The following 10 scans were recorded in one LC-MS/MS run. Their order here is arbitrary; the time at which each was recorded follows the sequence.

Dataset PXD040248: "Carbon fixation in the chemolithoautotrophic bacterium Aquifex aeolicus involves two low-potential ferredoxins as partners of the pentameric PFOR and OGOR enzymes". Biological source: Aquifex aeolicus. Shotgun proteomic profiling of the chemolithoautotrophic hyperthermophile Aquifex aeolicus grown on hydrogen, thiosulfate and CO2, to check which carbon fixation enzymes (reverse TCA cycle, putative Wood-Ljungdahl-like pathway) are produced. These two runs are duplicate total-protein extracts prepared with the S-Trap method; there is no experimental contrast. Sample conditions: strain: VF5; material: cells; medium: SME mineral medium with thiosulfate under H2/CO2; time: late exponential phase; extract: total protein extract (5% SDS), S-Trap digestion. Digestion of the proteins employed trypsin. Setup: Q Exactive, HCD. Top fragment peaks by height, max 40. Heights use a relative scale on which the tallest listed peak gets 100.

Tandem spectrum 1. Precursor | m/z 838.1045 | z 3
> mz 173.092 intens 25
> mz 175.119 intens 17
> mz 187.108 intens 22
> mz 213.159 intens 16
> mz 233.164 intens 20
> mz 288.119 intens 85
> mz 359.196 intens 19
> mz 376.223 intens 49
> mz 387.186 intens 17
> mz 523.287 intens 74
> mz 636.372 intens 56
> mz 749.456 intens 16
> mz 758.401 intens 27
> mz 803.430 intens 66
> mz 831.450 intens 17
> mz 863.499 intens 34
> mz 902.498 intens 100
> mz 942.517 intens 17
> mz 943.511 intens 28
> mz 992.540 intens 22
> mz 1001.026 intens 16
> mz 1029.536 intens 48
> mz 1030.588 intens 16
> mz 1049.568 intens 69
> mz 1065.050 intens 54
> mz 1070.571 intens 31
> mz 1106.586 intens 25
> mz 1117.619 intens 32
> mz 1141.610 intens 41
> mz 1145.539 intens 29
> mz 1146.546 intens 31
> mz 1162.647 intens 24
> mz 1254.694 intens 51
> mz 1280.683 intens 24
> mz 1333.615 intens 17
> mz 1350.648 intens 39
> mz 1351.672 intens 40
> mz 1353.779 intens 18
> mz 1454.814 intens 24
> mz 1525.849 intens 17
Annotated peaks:
902.498,b8
523.287,y4
1049.568,b9
803.430,b7
636.372,y5
376.223,y3
1350.648,y11
863.499,y7
1106.586,y9
1162.647,b10
992.540,y8
359.196,y3-NH3
213.159,internal IV
749.456,y6
Assignment: KFLDEGIVFIDENENILFTQK, confident
Likely co-fragmented peptide: TADVAGDGTTTATVLAQAIFHEGLR, 3+, precursor 839.10. Ions: b2 173.092, y1 175.119, b3 288.119, b4 387.186, y8 942.517, y9 1070.571, y10 1141.610, y11 1254.694, y13 1454.814, y14 1525.849
RT (min): 141.2

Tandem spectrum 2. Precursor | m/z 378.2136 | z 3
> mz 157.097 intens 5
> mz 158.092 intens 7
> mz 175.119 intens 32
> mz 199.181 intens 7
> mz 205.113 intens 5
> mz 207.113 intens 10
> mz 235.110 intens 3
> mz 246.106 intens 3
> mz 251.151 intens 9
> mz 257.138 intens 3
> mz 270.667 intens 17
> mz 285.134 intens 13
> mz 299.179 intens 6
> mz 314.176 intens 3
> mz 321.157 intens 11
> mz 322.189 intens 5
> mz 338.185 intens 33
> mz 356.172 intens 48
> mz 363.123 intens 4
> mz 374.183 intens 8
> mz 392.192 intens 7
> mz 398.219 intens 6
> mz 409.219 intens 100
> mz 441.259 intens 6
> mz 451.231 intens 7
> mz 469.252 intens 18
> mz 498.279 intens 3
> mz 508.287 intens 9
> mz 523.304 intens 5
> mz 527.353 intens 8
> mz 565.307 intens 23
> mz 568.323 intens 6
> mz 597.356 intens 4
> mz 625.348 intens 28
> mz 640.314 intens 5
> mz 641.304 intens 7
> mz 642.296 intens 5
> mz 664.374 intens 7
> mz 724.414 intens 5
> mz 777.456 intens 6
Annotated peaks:
409.219,y3
356.172,b3
338.185,y2
175.119,y1
625.348,b6
565.307,y5
469.252,b4
285.134,internal FH
321.157,y2-NH3
207.113,internal AY-CO
251.151,internal HL
508.287,y4
664.374,y6
392.192,y3-NH3
158.092,y1-NH3
398.219,internal FHL
568.323,b5
777.456,y7
441.259,a4
205.113,y3++
157.097,internal VG
724.414,b7
235.110,internal AY
257.138,internal FH-CO
Assignment: AFHLVGVAYR, confident
RT (min): 83.6

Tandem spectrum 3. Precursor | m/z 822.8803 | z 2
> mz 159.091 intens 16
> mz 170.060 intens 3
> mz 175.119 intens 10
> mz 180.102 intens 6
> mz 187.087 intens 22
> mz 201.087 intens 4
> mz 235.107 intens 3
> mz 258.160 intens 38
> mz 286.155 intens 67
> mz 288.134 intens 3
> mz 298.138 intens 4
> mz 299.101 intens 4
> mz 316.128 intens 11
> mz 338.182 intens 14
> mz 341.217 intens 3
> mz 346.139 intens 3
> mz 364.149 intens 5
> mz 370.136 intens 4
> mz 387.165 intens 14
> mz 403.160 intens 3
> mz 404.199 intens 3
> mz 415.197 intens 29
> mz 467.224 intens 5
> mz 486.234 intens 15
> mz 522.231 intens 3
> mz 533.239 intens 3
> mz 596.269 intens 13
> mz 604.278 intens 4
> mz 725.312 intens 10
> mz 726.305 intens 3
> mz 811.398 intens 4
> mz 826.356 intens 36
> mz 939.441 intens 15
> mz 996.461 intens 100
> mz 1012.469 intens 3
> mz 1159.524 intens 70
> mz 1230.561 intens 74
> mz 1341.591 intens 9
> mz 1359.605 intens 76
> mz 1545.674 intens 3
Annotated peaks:
996.461,y8
1359.605,y11
1230.561,y10
1159.524,y9
286.155,b2
258.160,a2
826.356,y6
415.197,b3
159.091,imm(W)
939.441,y7
486.234,b4
387.165,internal WEA
338.182,y2
596.269,y4
316.128,internal WE
175.119,y1
725.312,y5
1341.591,y11-H2O
364.149,internal EAY
467.224,y3
201.087,internal EA
346.139,internal EAY-H2O
1545.674,y12
288.134,internal WE-CO
235.107,internal AY
Assignment: VWEAYGLTEEEYR, confident
RT (min): 114.0

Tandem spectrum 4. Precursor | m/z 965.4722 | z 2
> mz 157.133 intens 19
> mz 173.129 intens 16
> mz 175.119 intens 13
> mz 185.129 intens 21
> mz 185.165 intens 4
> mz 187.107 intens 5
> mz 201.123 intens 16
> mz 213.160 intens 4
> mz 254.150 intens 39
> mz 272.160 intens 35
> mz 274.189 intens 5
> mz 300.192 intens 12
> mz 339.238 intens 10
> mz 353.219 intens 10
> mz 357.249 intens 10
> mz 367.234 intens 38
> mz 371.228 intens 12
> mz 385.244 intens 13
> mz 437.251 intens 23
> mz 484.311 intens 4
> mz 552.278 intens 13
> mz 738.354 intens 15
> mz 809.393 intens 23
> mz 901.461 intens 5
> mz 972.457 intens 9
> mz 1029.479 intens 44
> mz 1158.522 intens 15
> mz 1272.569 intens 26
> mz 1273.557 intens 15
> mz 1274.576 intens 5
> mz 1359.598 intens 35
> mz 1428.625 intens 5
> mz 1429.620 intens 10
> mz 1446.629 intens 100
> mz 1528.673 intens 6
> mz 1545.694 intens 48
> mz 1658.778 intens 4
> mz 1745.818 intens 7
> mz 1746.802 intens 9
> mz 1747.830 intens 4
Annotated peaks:
1446.629,y12
1545.694,y13
1029.479,y8
254.150,b3-H2O
367.234,b4-H2O
272.160,b3
1359.598,y11
1272.569,y10
437.251,y3
809.393,y6
185.129,b2
157.133,a2
173.129,internal IS-CO
201.123,internal IS
1158.522,y9
738.354,y5
385.244,b4
175.119,y1
552.278,y4
300.192,internal SIV
357.249,a4
1429.620,y12-NH3
972.457,y7
1745.818,y15
1528.673,y13-NH3
1428.625,y12-H2O
901.461,b9
274.189,y2
187.107,internal VS
484.311,b5
213.160,internal IV
1658.778,y14
185.165,internal IV-CO
Assignment: AISIVSSNEGYAWDYVR, confident
RT (min): 129.7

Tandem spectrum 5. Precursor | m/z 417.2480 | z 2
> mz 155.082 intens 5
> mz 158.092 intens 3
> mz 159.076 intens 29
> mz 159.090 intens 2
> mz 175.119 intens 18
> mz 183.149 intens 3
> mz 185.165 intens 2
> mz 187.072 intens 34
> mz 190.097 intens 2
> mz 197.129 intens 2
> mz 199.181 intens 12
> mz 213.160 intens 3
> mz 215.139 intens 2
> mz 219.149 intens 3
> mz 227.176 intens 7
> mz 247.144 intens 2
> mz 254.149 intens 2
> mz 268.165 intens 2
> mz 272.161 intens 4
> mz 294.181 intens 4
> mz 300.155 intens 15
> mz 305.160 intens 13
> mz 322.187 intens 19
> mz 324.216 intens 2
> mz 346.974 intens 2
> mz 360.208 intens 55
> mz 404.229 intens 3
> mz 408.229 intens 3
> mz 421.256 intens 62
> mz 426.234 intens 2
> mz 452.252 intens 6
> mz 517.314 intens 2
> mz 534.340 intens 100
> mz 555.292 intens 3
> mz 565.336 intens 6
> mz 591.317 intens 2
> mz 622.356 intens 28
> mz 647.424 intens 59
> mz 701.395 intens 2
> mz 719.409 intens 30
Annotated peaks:
534.340,y4
421.256,y3
647.424,y5
187.072,b2
159.076,a2
322.187,y2
175.119,y1
300.155,b3
305.160,y2-NH3
199.181,internal IL-CO
227.176,internal IL
272.161,a3
158.092,y1-NH3
219.149,internal VF-CO
404.229,y3-NH3
213.160,internal LV
517.314,y4-NH3
185.165,internal LV-CO
324.216,y5++
247.144,internal VF
Assignment: GEILVFR, confident
RT (min): 84.8

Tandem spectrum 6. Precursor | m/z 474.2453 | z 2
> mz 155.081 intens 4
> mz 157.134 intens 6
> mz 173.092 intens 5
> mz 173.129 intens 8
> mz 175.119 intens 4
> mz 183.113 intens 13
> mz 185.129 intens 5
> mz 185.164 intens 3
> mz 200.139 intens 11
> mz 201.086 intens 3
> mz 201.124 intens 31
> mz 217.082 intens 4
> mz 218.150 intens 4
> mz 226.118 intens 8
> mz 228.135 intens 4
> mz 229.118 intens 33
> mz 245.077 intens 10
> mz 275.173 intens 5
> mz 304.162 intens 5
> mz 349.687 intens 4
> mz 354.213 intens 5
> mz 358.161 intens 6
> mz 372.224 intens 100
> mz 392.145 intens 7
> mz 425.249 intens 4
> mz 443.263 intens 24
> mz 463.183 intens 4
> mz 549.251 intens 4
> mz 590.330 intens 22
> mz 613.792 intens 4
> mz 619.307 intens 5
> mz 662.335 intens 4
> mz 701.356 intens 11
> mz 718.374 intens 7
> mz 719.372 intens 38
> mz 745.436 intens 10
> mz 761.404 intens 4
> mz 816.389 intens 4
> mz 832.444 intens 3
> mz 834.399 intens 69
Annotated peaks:
372.224,y4
834.399,y8
719.372,y7
229.118,b2
201.124,a2
443.263,y5
590.330,y6
701.356,y7-H2O
200.139,y2-H2O
245.077,internal DE
226.118,internal APG
392.145,internal DEF
358.161,b3
354.213,y4-H2O
275.173,y3
155.081,internal PG
218.150,y2
463.183,internal DEFA
816.389,y8-H2O
217.082,internal DE-CO
Assignment: IDEFAPGAK, confident
RT (min): 44.9

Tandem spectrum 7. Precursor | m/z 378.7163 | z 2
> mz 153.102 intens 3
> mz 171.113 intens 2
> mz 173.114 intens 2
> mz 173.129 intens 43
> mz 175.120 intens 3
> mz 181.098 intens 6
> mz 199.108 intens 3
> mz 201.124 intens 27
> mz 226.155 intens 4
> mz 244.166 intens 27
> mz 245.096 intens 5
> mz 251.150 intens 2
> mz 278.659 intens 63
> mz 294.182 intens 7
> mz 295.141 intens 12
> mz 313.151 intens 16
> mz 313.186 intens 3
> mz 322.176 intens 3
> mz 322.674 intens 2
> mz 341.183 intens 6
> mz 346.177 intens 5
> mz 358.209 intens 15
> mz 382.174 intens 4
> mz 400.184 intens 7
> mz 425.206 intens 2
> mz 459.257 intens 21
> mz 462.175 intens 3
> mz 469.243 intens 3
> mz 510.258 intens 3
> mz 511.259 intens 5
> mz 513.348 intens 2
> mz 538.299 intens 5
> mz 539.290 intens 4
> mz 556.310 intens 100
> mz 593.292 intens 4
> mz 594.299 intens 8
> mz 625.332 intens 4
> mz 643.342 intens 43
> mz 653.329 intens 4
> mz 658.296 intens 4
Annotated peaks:
556.310,y5
278.659,y5++
173.129,a2
643.342,y6
201.124,b2
244.166,y2
459.257,y4
313.151,internal PTN
358.209,y3
295.141,internal PTN-H2O
400.184,internal SPTN
341.183,y3-NH3
181.098,internal PT-H2O
538.299,y5-H2O
226.155,y2-H2O
625.332,y6-H2O
593.292,b6-NH3
199.108,internal PT
322.176,y6++
171.113,internal PT-CO
Assignment: ISPTNPK, confident
RT (min): 13.0

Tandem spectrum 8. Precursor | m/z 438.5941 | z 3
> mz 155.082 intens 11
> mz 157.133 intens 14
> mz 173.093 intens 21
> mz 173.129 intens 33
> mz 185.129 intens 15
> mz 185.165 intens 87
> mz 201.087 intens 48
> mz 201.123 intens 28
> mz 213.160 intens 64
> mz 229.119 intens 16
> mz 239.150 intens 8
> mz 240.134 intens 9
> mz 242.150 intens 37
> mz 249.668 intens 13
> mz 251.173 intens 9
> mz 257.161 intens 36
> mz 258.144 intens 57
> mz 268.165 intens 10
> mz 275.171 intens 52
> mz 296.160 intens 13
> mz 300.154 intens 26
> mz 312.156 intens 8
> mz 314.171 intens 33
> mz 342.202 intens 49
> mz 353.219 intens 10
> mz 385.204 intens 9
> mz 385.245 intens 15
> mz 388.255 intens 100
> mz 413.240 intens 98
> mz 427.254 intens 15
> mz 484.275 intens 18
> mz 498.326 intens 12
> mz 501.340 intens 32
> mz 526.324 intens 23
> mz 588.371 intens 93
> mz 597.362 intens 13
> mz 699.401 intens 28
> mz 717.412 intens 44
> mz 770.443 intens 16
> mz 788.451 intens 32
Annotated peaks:
388.255,y3
413.240,b4
588.371,y5
185.165,a2
213.160,b2
258.144,y2-NH3
275.171,y2
342.202,b3
201.087,internal EA
717.412,y6
242.150,internal IQ
257.161,y2-H2O
173.129,internal SI-CO
314.171,internal EAI
501.340,y4
788.451,y7
699.401,y6-H2O
201.123,internal SI
300.154,internal VEA
526.324,b5
173.093,internal EA-CO
770.443,y7-H2O
229.119,internal VE
185.129,internal AI
385.245,a4
157.133,internal AI-CO
296.160,internal EAI-H2O
597.362,b6
498.326,a5
251.173,y4++
Assignment: LVEAIAESIIQK, confident
RT (min): 121.3

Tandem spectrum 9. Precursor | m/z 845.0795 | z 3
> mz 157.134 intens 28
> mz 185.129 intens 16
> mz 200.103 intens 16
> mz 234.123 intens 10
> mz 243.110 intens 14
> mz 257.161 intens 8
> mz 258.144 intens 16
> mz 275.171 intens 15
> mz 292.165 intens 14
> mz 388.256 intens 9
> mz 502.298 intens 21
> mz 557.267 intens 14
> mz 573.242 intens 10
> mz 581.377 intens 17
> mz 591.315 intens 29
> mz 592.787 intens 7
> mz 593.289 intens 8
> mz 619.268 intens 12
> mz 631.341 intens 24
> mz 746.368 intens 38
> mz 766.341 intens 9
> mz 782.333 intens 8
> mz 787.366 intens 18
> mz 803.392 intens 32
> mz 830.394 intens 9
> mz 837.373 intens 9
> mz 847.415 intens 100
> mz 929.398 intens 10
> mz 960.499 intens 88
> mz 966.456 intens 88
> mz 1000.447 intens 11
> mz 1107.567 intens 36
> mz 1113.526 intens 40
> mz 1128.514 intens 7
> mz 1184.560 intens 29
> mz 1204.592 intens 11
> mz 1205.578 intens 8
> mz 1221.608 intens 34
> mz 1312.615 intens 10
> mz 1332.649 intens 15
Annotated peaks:
847.415,y7
960.499,y8
966.456,b8
1113.526,b9
746.368,y6
1107.567,y9
1221.608,y10
803.392,b7
1184.560,b10
591.315,b5
157.134,a2
631.341,y5
502.298,y4
787.366,b13++
185.129,b2
200.103,internal AQ
258.144,y2-NH3
275.171,y2
1332.649,y11-NH3
557.267,b9++
243.110,internal QN
292.165,internal YK
1204.592,y10-NH3
1312.615,b11
830.394,y7-NH3
388.256,y3
593.289,b10++ isotope
257.161,y2-H2O
592.787,b10++
Assignment: ALYKDPDYFAQNFLTDENLQK, confident
RT (min): 131.0

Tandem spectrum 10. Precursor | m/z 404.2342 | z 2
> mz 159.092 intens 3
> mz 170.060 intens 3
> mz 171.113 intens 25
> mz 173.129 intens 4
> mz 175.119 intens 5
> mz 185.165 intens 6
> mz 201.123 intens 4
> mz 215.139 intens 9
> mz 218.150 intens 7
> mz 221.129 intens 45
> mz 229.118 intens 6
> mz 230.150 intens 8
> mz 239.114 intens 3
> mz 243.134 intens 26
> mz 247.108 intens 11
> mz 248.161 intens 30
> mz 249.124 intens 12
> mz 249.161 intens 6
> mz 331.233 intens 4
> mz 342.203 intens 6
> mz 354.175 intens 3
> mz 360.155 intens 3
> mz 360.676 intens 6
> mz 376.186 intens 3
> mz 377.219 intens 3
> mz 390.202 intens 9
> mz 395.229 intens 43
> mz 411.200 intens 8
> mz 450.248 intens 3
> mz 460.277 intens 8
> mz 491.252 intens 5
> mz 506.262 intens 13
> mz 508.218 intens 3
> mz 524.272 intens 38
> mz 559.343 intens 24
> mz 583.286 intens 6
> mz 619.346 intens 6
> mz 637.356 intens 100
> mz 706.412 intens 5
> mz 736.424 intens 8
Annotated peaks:
637.356,y5
221.129,internal FT-CO
395.229,y3
524.272,y4
248.161,y2
243.134,internal IE
171.113,b2
506.262,y4-H2O
249.124,internal FT
215.139,internal IE-CO
390.202,internal IEF
736.424,y6
230.150,y2-H2O
342.203,internal VIE
619.346,y5-H2O
491.252,internal IEFT
377.219,y3-H2O
Assignment: AVIEFTK, confident
RT (min): 55.6